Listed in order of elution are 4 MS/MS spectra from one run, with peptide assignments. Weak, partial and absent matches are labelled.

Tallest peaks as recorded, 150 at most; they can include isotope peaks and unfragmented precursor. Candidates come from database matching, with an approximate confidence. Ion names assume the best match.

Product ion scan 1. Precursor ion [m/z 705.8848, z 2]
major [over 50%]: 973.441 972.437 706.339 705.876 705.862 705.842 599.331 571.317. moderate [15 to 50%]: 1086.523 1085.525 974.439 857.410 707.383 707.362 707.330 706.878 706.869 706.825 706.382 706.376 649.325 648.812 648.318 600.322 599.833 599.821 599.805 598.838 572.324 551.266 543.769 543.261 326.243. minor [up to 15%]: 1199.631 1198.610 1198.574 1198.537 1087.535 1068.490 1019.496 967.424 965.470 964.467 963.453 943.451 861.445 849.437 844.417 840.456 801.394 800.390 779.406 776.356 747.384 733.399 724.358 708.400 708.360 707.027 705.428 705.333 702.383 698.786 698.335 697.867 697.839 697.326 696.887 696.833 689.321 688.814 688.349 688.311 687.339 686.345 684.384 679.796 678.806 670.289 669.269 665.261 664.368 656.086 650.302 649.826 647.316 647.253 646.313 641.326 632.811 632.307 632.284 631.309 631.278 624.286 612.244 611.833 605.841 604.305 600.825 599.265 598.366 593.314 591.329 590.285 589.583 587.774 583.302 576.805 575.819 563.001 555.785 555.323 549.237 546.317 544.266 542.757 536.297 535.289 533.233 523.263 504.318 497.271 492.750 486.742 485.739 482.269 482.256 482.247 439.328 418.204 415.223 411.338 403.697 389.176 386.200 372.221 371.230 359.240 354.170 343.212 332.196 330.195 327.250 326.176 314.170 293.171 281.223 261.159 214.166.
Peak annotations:
m/z 359.240: y3+ +AIR
m/z 571.317: y5+ +PD
m/z 686.345: y6+ +D
m/z 800.390: y7+ +N
m/z 857.410: y8+ +G
m/z 972.437: y9+ +N[Deamidated]
m/z 1085.525: y10+ +I
m/z 543.261: y10++
m/z 1198.610: y11+ +I
m/z 599.805: y11++
m/z 326.243: b3+ +VII
m/z 439.328: b4+ +I
m/z 1068.490: y10-NH3+
m/z 708.400: b7-NH3+
m/z 572.324: y5+ isotope
m/z 801.394: y7+ isotope
m/z 973.441: y9+ isotope
m/z 974.439: y9+ 2nd isotope
m/z 1086.523: y10+ isotope
m/z 1087.535: y10+ 2nd isotope
First choice: VIIIN[Deamidated]GNDPDAIR (confidence 0.99)

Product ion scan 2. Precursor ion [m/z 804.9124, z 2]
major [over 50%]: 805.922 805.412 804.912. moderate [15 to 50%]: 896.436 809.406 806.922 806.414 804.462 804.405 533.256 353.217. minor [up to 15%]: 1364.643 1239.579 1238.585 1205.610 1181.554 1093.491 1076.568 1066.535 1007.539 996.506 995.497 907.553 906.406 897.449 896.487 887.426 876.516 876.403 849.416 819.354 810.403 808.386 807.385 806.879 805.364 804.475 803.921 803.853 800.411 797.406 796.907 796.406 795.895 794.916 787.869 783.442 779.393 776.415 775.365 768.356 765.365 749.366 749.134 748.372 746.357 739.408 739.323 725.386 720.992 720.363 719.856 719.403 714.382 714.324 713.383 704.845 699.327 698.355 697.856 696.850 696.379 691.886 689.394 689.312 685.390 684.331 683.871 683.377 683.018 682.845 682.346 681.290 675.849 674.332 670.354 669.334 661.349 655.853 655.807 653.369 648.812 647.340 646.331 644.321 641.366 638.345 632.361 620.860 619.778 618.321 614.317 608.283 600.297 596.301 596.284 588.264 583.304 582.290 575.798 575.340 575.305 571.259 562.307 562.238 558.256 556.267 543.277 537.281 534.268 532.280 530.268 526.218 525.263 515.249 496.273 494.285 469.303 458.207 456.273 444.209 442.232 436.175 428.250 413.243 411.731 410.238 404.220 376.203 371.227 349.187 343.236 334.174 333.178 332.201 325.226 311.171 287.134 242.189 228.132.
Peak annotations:
m/z 333.178: y3+ +N[Deamidated]AK
m/z 404.220: y4+ +A
m/z 533.256: y5+ +E
m/z 646.331: y6+ +I
m/z 809.406: y7+ +Y
m/z 896.436: y8+ +S
m/z 995.497: y9+ +V
m/z 1066.535: y10+ +A
m/z 1181.554: y11+ +D
m/z 1238.585: y12+ +G
m/z 669.334: y13++ +V
m/z 719.856: y14++ +T
m/z 748.372: y15++ +G
m/z 371.227: b4+
m/z 428.250: b5+ +G
m/z 543.277: b6+ +D
m/z 614.317: b7+ +A
m/z 713.383: b8+ +V
m/z 800.411: b9+ +S
m/z 1076.568: b11+ +YI
m/z 1205.610: b12+ +E
m/z 515.249: y5-H2O+
m/z 582.290: y11-H2O++
m/z 353.217: b4-H2O+
m/z 410.238: b5-H2O+
m/z 525.263: b6-H2O+
m/z 596.301: b7-H2O+
m/z 343.236: a4+
m/z 685.390: a8+
m/z 795.895: parent-H2O++
m/z 796.406: parent-NH3++
m/z 804.912: parent++
m/z 714.382: b8+ isotope
m/z 720.363: y14++ isotope
m/z 796.907: parent-NH3++ isotope
m/z 797.406: parent-NH3++ 2nd isotope
m/z 805.412: parent++ isotope
m/z 810.403: y7+ isotope
m/z 996.506: y9+ isotope
m/z 1239.579: y12+ isotope
First choice: IGTVGDAVSYIEAN[Deamidated]AK (confidence 0.95)

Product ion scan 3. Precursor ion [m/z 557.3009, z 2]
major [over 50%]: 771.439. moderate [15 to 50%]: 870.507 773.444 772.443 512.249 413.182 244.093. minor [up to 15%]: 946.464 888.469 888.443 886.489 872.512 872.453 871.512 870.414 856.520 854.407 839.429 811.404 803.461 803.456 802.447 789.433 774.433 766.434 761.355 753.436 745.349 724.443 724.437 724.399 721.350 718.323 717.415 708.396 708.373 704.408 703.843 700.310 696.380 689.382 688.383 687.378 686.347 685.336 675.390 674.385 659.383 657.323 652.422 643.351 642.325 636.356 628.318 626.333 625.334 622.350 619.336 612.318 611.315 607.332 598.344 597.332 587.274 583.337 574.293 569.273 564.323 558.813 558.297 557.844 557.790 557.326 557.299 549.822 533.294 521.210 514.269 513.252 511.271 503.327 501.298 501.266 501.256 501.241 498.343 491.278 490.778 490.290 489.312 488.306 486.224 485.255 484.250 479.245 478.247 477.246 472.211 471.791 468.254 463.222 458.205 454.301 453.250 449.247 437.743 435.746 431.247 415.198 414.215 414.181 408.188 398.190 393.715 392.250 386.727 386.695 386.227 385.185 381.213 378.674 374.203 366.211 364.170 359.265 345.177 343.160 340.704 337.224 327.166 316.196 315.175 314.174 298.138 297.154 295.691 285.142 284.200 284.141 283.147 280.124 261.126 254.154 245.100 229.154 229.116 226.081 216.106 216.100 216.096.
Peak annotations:
m/z 359.265: y3+ +VIK
m/z 488.306: y4+ +E
m/z 674.385: y5+ +W
m/z 771.439: y6+ +P
m/z 386.227: y6++
m/z 870.507: y7+ +V
m/z 244.093: b2+ +N[Deamidated]Q
m/z 343.160: b3+ +V
m/z 854.407: b7+
m/z 753.436: y6-H2O+
m/z 490.778: y8-H2O++
m/z 491.278: y8-NH3++
m/z 226.081: b2-H2O+
m/z 216.096: a2+
m/z 557.299: parent++
m/z 229.116: int(EV)
m/z 284.141: int(PW)
m/z 413.182: int(PWE)
m/z 415.198: int(WEV)
m/z 512.249: int(VPWE)
m/z 625.334: int(PWEVI)
m/z 386.727: y6++ isotope
m/z 414.181: int(PWE) isotope
m/z 489.312: y4+ isotope
m/z 513.252: int(VPWE) isotope
m/z 626.333: int(PWEVI) isotope
m/z 675.390: y5+ isotope
m/z 772.443: y6+ isotope
m/z 773.444: y6+ 2nd isotope
m/z 871.512: y7+ isotope
m/z 872.512: y7+ 2nd isotope
First choice: N[Deamidated]QVPWEVIK (confidence 0.70) or NQ[Deamidated]VPWEVIK (confidence 0.25)
Positional isomers that this scan does not fully resolve.

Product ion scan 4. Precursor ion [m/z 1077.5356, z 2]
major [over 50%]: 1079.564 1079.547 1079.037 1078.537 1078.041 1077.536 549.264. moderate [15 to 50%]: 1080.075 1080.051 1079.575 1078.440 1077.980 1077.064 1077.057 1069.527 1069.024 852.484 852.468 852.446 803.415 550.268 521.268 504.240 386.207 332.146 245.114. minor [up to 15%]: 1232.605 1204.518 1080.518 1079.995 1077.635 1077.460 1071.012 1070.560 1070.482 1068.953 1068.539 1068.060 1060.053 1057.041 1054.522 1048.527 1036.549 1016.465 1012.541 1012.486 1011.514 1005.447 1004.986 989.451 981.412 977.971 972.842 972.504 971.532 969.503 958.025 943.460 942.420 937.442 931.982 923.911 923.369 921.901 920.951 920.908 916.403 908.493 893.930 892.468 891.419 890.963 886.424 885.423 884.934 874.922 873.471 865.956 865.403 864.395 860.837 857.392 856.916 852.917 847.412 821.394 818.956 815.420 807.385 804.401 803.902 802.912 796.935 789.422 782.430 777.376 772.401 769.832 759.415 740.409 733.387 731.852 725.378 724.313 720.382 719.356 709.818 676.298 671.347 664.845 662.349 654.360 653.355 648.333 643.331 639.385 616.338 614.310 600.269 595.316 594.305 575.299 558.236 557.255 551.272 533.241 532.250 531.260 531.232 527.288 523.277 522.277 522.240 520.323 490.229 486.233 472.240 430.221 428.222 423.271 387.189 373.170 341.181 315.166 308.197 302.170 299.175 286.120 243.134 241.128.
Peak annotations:
m/z 662.349: y6+
m/z 777.376: y7+ +N[Deamidated]
m/z 891.419: y8+ +N
m/z 1232.605: y11+ +IEV
m/z 803.415: y14++ +PIY
m/z 884.934: y15++ +Y
m/z 315.166: b3+ +SLN
m/z 386.207: b4+ +A
m/z 549.264: b5+ +Y
m/z 759.415: b7+ +PI
m/z 531.260: b5-H2O+
m/z 532.250: b5-NH3+
m/z 1068.539: parent-H2O++
m/z 1069.024: parent-NH3++
m/z 1077.536: parent++
m/z 387.189: int(GTDL)
m/z 616.338: int(PIYIE)
m/z 550.268: b5+ isotope
m/z 551.272: b5+ 2nd isotope
m/z 1069.527: parent-NH3++ isotope
m/z 1078.041: parent++ isotope
m/z 1078.537: parent++ 2nd isotope
m/z 1079.037: parent++ 3rd isotope
First choice: SLNAYPIYIEVNN[Deamidated]GTDLTR (confidence 0.80)

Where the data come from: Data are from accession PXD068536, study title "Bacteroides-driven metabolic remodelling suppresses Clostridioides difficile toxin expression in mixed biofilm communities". This sample is of Phocaeicola dorei CL02T00C15 origin. The study asks how Bacteroides species change Clostridioides difficile toxin expression in mixed biofilms. Proteomics compares Phocaeicola (Bacteroides) dorei biofilms grown alone with biofilms co-cultured with C. difficile, three biological replicates each. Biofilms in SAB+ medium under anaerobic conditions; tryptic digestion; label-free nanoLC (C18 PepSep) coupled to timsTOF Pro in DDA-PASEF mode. Experimental condition: strain: CL02T00C15; medium: SAB+ broth. Digest: trypsin. Data acquired on timsTOF Pro.